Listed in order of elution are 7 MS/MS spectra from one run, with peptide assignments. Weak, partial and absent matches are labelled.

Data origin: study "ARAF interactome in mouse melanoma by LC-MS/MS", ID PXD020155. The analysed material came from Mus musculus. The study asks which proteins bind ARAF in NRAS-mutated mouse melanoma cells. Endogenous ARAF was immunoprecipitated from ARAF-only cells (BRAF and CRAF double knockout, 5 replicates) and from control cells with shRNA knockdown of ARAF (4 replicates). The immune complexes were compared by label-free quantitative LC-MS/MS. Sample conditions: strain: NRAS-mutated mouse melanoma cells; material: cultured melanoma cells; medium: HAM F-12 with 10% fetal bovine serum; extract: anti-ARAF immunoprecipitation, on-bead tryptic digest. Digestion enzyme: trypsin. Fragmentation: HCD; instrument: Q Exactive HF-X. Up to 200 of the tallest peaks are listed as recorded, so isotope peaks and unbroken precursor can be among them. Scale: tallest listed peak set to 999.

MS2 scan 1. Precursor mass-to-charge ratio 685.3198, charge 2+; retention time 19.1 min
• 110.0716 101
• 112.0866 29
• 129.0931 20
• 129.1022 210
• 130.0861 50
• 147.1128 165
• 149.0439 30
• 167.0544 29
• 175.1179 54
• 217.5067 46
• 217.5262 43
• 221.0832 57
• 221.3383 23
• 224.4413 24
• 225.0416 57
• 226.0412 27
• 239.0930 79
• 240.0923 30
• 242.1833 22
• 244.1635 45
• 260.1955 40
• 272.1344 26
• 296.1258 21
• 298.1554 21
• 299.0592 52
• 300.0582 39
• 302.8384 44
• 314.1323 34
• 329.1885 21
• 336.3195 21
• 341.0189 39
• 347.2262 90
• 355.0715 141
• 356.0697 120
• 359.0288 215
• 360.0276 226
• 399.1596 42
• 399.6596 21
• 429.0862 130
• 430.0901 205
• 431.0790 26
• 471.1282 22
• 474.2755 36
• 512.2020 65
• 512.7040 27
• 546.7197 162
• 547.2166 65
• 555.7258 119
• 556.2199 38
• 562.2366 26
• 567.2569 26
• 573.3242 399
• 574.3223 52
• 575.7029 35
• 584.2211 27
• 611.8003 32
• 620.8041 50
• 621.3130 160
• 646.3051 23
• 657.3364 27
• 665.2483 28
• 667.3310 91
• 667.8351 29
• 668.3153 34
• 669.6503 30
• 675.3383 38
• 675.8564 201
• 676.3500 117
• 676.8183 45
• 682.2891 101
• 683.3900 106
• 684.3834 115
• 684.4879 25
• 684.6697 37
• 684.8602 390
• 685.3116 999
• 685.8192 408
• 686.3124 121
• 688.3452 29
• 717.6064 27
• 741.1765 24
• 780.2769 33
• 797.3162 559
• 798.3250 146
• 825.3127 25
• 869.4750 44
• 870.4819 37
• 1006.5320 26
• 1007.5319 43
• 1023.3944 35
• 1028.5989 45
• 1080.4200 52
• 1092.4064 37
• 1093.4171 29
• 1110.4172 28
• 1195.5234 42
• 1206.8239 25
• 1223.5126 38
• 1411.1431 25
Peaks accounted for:
110.0716,Imm-H
112.0866,Imm-R-NH3
129.1022,y1-H2O
130.0861,y1-NH3
147.1128,y1
242.1833,y2-H2O
260.1955,y2
272.1344,b2
314.1323,internal PES
347.2262,y3
399.1596,b7^2
399.6596,b7^2 M+1
512.2020,b9^2
512.7040,b9^2 M+1
546.7197,b10-H2O^2
547.2166,b10-H2O^2 M+1
555.7258,b10^2
567.2569,b5
573.3242,y5
574.3223,y5 M+1
665.2483,b6-NH3
676.8183,parent-NH3^2
682.2891,b6
685.3116,parent^2
685.8192,parent^2 M+1
688.3452,y6
780.2769,b7-NH3
797.3162,b7
798.3250,b7 M+1
1023.3944,b9
1092.4064,b10-H2O
1093.4171,b10-H2O M+1
1110.4172,b10
1195.5234,y11-H2O
1223.5126,b11
Assignment: RDSHADDPESIK, very strong
Modifications: none; Chemical formula: C55H88N18O23; Explained intensity: 51%; Bonds covered: 7 of 11; Neutral mass: 1368.625 Da

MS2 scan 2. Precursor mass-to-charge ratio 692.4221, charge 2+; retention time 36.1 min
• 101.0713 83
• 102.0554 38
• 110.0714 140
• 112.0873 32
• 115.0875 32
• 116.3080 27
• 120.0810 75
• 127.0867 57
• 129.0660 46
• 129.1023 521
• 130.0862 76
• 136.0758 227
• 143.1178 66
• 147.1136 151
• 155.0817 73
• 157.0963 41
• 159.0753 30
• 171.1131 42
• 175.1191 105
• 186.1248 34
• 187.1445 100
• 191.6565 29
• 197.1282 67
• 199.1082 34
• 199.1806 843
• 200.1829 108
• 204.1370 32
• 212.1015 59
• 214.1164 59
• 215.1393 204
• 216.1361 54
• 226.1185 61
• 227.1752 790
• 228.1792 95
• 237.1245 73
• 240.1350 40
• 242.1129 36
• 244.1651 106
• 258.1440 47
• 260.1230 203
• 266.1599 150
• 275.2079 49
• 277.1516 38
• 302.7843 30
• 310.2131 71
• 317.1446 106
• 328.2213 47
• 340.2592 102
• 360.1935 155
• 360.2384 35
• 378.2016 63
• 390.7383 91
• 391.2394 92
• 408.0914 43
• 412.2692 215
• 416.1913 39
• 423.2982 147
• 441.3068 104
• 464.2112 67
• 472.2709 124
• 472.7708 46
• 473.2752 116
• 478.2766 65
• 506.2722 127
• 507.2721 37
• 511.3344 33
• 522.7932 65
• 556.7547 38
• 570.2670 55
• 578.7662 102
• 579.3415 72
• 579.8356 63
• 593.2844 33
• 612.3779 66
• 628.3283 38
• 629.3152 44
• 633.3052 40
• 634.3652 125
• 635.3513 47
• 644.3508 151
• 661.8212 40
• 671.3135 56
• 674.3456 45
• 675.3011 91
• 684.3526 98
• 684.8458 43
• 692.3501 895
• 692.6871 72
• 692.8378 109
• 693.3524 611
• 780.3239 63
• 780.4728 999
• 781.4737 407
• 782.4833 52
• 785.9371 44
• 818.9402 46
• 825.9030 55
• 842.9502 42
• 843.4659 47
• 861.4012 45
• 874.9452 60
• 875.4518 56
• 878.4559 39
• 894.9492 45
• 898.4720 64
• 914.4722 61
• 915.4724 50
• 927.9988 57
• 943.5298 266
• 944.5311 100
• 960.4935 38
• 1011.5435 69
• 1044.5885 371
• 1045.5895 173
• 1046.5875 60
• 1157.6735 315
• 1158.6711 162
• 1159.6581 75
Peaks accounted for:
110.0714,Imm-H
129.1023,y1-H2O
130.0862,y1-NH3
136.0758,Imm-Y
147.1136,y1
187.1445,internal IT-CO
197.1282,internal IT-H2O
199.1806,a2
200.1829,a2 M+1
215.1393,internal IT
227.1752,b2
228.1792,b2 M+1
266.1599,internal HK
275.2079,y2
310.2131,internal IIT-H2O
328.2213,internal IIT
340.2592,b3
360.1935,internal ITY-H2O
378.2016,internal ITY
390.7383,y7^2
391.2394,y7^2 M+1
412.2692,y3
423.2982,b4-H2O
441.3068,b4
472.2709,y8^2
472.7708,y8^2 M+1
506.2722,internal PATVH
507.2721,internal PATVH M+1
511.3344,y4
522.7932,y9^2
579.3415,y10^2
612.3779,y5
634.3652,internal PATVHK
780.4728,y7
781.4737,y7 M+1
782.4833,y7 M+2
943.5298,y8
944.5311,y8 M+1
1044.5885,y9
1045.5895,y9 M+1
1046.5875,y9 M+2
1157.6735,y10
1158.6711,y10 M+1
Assignment: LIITYPATVHKK, very strong
Modifications: none; Chemical formula: C66H110N16O16; Explained intensity: 59%; Bonds covered: 9 of 11; Neutral mass: 1382.830 Da

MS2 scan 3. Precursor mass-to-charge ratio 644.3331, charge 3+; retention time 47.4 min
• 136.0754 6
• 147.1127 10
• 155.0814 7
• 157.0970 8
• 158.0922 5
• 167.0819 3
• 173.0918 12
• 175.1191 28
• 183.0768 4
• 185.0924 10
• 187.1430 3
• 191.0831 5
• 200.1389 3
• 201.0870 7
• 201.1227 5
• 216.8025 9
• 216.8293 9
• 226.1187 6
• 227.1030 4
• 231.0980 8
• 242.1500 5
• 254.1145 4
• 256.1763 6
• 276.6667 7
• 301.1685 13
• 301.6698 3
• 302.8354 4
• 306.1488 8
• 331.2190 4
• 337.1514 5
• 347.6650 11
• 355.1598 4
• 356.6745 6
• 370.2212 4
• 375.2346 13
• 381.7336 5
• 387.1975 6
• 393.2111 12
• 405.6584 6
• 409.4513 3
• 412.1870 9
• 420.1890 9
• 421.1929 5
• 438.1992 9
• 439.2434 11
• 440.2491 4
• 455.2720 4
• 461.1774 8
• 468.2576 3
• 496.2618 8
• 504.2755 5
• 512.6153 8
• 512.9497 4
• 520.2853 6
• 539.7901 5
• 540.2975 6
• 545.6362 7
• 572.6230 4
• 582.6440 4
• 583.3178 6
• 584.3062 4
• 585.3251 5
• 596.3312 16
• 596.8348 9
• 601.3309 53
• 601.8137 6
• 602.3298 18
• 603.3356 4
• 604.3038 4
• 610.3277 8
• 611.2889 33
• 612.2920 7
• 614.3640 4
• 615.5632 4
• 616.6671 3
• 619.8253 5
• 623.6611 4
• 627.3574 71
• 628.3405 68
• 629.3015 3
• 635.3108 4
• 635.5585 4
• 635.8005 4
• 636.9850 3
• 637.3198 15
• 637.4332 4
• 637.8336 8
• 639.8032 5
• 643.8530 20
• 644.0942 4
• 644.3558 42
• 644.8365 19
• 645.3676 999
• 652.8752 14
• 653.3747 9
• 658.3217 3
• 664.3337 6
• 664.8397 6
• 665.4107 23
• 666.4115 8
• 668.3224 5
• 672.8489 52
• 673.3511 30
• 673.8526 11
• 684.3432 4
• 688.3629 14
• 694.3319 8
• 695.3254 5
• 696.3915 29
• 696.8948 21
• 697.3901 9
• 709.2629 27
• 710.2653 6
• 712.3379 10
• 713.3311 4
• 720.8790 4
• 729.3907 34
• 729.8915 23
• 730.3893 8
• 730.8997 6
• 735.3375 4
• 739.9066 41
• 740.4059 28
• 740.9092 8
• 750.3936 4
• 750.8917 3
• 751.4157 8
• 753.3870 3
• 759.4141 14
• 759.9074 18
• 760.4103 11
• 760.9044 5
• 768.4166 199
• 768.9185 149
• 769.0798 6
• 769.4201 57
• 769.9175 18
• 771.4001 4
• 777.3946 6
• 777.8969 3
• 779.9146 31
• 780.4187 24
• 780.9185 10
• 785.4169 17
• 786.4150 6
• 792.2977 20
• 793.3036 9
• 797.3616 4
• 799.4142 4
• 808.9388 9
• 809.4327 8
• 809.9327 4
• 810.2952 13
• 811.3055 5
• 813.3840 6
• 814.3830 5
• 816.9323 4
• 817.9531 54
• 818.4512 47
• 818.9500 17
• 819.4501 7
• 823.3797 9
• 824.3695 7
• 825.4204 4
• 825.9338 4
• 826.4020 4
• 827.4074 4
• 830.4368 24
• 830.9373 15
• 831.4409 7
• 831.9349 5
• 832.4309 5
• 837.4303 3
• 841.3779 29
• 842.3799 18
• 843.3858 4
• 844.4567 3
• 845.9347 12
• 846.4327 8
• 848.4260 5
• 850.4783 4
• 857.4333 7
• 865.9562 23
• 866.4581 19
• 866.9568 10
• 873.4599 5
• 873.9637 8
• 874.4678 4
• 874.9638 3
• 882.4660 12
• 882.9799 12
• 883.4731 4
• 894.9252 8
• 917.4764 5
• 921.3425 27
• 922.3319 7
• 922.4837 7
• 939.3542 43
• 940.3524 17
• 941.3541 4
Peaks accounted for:
136.0754,Imm-Y
158.0922,y1-NH3
173.0918,a2
175.1191,y1
183.0768,b2-H2O
201.0870,b2
254.1145,b3-H2O
331.2190,y2
355.1598,b4-H2O
520.2853,y8^2
601.8137,y9^2
664.3337,y11-NH3^2
664.8397,y11-NH3^2 M+1
672.8489,y11^2
673.3511,y11^2 M+1
673.8526,y11^2 M+2
720.8790,y12-NH3^2
771.4001,y13-NH3^2
779.9146,y13^2
780.4187,y13^2 M+1
780.9185,y13^2 M+2
830.4368,y14^2
830.9373,y14^2 M+1
831.4409,y14^2 M+2
857.4333,y15-NH3^2
865.9562,y15^2
866.4581,y15^2 M+1
866.9568,y15^2 M+2
Assignment: EAATTIAAYWHGTQVRR, very strong
Modifications: none; Chemical formula: C85H131N27O25; Explained intensity: 10%; Bonds covered: 8 of 16; Neutral mass: 1929.977 Da

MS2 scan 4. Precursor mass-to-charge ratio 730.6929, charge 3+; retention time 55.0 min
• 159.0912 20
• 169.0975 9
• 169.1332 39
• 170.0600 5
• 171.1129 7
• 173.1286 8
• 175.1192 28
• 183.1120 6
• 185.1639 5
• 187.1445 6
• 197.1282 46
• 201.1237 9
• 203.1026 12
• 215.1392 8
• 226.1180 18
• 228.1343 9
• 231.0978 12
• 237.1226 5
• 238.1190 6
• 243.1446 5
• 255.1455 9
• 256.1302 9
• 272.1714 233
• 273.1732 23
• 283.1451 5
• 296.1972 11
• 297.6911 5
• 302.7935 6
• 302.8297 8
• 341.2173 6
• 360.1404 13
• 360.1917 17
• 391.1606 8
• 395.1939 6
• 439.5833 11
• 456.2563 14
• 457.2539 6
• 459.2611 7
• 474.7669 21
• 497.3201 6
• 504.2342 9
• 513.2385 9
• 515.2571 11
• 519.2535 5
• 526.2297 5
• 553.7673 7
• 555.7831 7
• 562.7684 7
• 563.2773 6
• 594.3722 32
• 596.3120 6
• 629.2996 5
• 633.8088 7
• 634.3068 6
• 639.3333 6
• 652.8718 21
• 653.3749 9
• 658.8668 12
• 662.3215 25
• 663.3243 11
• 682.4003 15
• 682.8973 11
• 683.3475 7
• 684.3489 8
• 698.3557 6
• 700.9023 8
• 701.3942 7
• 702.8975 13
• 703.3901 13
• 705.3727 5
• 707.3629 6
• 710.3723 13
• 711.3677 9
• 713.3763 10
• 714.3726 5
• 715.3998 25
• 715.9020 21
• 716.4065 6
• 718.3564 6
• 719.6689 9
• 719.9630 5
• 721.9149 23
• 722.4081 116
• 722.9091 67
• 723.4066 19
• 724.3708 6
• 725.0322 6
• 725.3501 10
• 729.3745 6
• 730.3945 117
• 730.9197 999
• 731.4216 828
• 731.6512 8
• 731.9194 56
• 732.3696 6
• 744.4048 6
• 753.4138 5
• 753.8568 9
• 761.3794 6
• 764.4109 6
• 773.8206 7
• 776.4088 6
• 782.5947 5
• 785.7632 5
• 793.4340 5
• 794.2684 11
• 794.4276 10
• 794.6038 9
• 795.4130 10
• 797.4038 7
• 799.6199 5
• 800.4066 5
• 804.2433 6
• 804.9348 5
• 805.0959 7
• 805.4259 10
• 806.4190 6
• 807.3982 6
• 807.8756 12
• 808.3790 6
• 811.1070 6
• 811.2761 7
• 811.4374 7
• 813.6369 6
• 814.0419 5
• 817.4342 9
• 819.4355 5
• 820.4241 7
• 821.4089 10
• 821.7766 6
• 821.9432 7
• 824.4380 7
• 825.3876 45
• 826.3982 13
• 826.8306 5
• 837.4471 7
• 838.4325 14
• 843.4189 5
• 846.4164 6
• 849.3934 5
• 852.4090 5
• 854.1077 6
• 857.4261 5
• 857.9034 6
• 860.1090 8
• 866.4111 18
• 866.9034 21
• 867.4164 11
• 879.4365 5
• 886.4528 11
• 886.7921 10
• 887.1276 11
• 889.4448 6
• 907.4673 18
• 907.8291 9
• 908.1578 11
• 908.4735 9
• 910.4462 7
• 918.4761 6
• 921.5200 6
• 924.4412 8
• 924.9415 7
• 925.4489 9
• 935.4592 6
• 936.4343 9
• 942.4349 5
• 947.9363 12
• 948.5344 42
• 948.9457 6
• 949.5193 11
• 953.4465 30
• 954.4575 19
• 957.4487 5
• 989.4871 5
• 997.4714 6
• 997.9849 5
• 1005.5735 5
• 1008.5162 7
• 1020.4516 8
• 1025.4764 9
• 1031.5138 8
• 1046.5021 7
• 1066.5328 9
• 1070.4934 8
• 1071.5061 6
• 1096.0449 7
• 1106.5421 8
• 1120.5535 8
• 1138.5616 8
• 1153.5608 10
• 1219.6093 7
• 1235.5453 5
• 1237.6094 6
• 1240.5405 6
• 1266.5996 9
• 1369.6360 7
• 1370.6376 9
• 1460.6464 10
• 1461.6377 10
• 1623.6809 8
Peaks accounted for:
169.1332,a2
175.1192,y1
197.1282,b2
255.1455,y2-NH3
272.1714,y2
273.1732,y2 M+1
296.1972,b3
360.1917,internal PVY
391.1606,internal FQD
459.2611,b4
515.2571,y4
519.2535,b9^2
553.7673,b10-H2O^2
562.7684,b10^2
662.3215,y5
663.3243,y5 M+1
683.3475,b12^2
753.8568,y12^2
825.3876,y6
826.3982,y6 M+1
857.9034,y14-NH3^2
866.4111,y14^2
947.9363,y15^2
953.4465,y7
954.4575,y7 M+1
997.4714,y16^2
1066.5328,y8
1153.5608,y9
1219.6093,b11-H2O
1237.6094,b11
1369.6360,y11
1370.6376,y11 M+1
Assignment: VPVYPQHSESIQYFQDPR, very strong
Modifications: none; Chemical formula: C100H144N26O30; Explained intensity: 16%; Bonds covered: 13 of 17; Neutral mass: 2189.057 Da

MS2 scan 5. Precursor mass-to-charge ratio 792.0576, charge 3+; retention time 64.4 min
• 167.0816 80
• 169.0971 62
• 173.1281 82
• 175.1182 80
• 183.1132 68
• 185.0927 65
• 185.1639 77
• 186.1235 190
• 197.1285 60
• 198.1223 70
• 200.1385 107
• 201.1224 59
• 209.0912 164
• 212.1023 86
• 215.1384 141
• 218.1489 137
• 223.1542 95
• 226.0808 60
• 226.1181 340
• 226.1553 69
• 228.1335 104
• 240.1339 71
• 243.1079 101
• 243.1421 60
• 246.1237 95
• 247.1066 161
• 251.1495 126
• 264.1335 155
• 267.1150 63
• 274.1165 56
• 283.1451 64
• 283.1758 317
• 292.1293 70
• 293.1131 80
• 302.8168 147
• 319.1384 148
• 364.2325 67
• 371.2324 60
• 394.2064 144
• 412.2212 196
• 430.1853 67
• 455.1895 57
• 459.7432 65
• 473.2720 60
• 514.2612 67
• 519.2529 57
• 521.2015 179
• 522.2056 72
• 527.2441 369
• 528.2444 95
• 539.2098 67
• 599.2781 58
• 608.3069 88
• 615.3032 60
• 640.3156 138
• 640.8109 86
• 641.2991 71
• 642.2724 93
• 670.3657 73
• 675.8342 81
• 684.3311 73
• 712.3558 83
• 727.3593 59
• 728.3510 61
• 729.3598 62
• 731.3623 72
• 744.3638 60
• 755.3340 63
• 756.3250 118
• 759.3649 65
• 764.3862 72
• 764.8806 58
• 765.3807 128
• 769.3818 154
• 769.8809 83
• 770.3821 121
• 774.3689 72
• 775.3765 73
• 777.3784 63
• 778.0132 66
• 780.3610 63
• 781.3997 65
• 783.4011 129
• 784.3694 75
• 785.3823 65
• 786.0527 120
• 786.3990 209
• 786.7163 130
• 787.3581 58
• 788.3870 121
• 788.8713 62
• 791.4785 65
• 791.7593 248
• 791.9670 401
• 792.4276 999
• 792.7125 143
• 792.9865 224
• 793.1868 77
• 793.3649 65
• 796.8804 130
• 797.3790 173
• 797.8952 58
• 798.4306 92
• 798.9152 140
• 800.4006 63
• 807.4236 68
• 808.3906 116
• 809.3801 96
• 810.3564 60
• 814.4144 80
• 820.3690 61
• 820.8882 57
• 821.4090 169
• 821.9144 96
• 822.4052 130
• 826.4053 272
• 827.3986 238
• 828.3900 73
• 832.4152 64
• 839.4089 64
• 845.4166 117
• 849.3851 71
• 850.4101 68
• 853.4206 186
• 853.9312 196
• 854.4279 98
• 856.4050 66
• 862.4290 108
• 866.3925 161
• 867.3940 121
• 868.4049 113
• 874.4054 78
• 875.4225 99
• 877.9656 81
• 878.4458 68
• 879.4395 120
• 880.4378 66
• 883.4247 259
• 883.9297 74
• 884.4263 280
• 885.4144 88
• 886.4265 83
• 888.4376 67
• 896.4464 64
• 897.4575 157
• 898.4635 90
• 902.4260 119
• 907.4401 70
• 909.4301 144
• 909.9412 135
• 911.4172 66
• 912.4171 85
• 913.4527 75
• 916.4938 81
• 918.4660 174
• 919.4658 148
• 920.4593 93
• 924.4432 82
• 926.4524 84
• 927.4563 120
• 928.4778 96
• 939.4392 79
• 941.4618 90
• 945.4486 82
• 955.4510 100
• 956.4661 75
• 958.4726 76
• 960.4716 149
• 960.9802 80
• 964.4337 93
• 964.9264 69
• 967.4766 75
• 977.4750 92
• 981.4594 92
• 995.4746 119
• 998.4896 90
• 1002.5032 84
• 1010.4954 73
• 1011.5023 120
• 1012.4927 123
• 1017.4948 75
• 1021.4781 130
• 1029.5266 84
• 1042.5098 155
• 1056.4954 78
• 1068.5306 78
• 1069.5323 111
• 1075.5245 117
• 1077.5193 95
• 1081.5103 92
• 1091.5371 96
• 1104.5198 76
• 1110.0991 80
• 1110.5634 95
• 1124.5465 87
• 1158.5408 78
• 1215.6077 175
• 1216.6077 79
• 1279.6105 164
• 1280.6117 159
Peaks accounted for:
186.1235,y2-H2O
264.1335,a2
274.1165,b2-H2O
292.1293,b2
455.1895,b3
514.2612,y4
539.2098,b4-NH3
640.3156,y10^2
670.3657,y5
675.8342,y11^2
764.3862,b6-H2O
764.8806,y13-CH4SO^2
765.3807,b6-NH3
786.0527,parent-H2O^3
786.3990,parent-NH3^3
788.3870,y13-NH3^2
796.8804,y13^2
797.3790,y13^2 M+1
807.4236,y6
853.4206,y14^2
878.4458,b7-H2O
879.4395,b7-NH3
880.4378,b7-NH3 M+1
896.4464,b7
960.4716,y16^2
960.9802,y16^2 M+1
995.4746,b16-H2O^2
1077.5193,b9-H2O
1279.6105,y10
1280.6117,y10 M+1
Assignment: QYYTLLNQAPDM(ox)LHRFYGK, weak
Neutral mass: 2373.151 Da

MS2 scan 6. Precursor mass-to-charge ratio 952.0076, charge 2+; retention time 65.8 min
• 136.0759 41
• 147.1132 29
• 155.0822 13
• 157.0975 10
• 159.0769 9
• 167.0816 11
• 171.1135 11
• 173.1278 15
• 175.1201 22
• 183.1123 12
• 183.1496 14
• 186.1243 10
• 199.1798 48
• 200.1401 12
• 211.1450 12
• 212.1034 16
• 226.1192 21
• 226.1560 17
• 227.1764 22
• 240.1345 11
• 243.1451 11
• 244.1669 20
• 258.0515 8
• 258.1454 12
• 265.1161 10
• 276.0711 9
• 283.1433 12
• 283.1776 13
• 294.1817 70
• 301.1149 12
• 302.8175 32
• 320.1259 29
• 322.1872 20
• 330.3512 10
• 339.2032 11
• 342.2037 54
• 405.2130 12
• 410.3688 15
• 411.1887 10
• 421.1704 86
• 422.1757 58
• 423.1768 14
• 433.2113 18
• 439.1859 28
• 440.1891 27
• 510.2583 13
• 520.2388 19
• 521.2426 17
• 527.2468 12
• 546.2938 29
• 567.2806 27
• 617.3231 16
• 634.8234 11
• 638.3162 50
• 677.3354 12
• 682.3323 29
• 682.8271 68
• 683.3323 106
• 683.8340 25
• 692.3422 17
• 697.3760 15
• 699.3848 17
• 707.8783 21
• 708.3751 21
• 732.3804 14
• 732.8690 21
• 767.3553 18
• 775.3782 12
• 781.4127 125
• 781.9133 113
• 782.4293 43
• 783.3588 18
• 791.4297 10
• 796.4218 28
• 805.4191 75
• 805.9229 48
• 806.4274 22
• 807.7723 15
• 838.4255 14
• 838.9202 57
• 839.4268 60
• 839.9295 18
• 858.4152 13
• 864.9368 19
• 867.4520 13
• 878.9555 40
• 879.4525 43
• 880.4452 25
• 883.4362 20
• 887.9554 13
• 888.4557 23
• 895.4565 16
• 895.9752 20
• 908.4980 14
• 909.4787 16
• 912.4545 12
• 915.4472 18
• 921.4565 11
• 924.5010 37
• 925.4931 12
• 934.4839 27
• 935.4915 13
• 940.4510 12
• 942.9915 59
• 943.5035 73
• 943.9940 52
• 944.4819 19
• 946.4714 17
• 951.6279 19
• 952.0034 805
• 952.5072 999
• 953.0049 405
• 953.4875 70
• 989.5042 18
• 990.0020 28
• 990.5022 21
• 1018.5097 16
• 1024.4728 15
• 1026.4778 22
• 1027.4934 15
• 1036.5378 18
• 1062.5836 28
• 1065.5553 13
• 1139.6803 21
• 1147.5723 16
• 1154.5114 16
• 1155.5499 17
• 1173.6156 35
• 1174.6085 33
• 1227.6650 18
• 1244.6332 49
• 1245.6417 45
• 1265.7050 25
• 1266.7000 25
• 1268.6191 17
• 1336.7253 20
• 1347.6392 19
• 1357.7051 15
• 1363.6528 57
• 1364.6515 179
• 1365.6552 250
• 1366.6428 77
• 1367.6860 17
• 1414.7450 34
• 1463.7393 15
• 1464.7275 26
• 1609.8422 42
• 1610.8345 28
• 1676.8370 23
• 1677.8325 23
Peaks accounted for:
147.1132,y1
199.1798,a2
227.1764,b2
294.1817,y2
320.1259,internal DFG
322.1872,internal IAH
342.2037,b3
405.2130,y3-H2O
421.1704,internal GSEF
433.2113,internal IDFG
510.2583,y4
546.2938,b5
567.2806,y5
638.3162,y6
697.3760,b13^2
707.8783,y13^2
708.3751,y13^2 M+1
732.3804,b14-NH3^2
767.3553,y7
781.4127,y14^2
781.9133,y14^2 M+1
796.4218,b15-H2O^2
805.4191,b15^2
805.9229,b15^2 M+1
806.4274,b15^2 M+2
838.9202,y15^2
839.4268,y15^2 M+1
839.9295,y15^2 M+2
878.9555,b16^2
879.4525,b16^2 M+1
880.4452,y8
895.4565,y16^2
942.9915,parent-H2O^2
952.0034,parent^2
952.5072,parent^2 M+1
953.0049,parent^2 M+2
1036.5378,y9
1173.6156,y10
1244.6332,y11
1245.6417,y11 M+1
1265.7050,b11
1266.7000,b11 M+1
1336.7253,b12
1357.7051,y12
1414.7450,y13
1463.7393,b14-NH3
1609.8422,b15
1610.8345,b15 M+1
1676.8370,y15
1677.8325,y15 M+1
Assignment: LIDFGIAHRIEAGSEFK, very strong
Modifications: none; Chemical formula: C87H135N23O25; Explained intensity: 61%; Bonds covered: 15 of 16; Neutral mass: 1902.001 Da

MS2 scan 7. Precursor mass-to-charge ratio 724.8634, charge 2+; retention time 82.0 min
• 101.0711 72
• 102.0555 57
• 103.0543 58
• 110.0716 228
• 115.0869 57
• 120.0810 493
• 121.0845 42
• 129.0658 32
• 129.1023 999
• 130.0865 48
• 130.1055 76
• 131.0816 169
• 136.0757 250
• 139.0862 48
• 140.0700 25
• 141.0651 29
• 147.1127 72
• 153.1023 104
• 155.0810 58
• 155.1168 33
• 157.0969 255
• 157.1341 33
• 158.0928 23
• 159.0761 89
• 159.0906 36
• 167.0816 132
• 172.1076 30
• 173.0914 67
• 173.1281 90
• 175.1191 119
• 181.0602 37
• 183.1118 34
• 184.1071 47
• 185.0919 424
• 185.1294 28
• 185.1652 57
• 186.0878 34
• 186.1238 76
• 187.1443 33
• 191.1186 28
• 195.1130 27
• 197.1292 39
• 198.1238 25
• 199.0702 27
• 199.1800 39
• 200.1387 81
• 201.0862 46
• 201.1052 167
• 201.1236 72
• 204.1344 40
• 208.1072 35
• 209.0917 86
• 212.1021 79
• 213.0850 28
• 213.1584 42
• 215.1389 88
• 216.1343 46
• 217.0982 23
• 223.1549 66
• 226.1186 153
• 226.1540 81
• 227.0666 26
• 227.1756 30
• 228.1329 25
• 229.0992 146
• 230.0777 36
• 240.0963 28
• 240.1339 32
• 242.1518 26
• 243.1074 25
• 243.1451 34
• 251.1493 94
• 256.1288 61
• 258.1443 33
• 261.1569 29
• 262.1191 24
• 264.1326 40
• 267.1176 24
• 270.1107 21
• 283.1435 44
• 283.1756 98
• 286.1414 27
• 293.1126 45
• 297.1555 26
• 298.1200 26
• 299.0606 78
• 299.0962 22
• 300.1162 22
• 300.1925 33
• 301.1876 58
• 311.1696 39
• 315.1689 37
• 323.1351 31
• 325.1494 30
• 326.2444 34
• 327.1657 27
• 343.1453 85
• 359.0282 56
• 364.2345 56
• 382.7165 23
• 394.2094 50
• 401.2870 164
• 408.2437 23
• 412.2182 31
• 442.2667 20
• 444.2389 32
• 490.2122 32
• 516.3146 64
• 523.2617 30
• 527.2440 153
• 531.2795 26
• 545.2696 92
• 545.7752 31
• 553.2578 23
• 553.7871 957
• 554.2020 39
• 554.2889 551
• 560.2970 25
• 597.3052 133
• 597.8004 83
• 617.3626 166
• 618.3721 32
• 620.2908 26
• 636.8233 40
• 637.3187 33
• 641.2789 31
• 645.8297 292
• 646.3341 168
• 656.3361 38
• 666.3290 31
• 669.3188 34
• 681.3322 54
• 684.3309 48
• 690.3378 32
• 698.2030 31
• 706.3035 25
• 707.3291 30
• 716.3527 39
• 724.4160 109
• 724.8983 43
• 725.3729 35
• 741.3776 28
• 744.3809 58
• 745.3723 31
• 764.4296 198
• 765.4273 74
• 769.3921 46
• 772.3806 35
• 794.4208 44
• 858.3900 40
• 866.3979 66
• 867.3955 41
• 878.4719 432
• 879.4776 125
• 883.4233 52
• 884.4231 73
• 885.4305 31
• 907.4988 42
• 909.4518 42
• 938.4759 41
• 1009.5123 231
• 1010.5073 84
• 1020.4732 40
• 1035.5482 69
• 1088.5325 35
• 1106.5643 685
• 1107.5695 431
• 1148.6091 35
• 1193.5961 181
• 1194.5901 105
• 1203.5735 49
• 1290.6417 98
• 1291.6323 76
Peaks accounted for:
120.0810,Imm-F
121.0845,Imm-F M+1
131.0816,a2
141.0651,b2-H2O
157.0969,internal PS-CO
158.0928,y1-NH3
159.0761,b2
167.0816,internal PS-H2O
175.1191,y1
185.0919,internal PS
199.1800,internal LL-CO
201.1052,internal PM-CO
227.1756,internal LL
228.1329,a3
229.0992,internal PM
256.1288,b3
262.1191,internal NF
325.1494,b4-H2O
343.1453,internal PMN
382.7165,y6^2
401.2870,y3
490.2122,internal PMNF
516.3146,y4
545.2696,y9-NH3^2
545.7752,y9-NH3^2 M+1
553.7871,y9^2
554.2889,y9^2 M+1
597.3052,y10^2
617.3626,y5
636.8233,y11-H2O^2
645.8297,y11^2
646.3341,y11^2 M+1
716.3527,parent-NH3^2
764.4296,y6
765.4273,y6 M+1
878.4719,y7
879.4776,y7 M+1
1009.5123,y8
1010.5073,y8 M+1
1106.5643,y9
1107.5695,y9 M+1
1193.5961,y10
1194.5901,y10 M+1
1290.6417,y11
Assignment: SAPSPMNFTDLLR, very strong
Modifications: none; Chemical formula: C63H101N17O20S; Explained intensity: 52%; Bonds covered: 10 of 12; Neutral mass: 1447.712 Da